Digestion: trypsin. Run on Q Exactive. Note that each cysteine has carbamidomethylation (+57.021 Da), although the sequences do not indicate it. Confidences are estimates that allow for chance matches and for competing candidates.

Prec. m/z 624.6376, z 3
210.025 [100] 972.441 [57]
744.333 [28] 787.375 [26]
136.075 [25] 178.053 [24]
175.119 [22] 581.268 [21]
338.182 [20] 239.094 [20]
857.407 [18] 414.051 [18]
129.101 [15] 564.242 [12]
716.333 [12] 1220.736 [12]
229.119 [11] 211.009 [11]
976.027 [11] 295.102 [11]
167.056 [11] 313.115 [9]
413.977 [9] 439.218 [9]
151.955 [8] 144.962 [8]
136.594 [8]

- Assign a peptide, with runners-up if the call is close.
  GLKGMDNAIDLYNEYR
Chance of being right: 0.99

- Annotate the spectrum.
  175.12 [y1] | 338.18 [y2] | 581.27 [y4] | 744.33 [y5] | 857.41 [y6] | 972.44 [y7] | 716.33 [b7] | 787.38 [b8] | 564.24 [y4-NH3] | 229.12 [internal ID] | 136.08 [imm Y]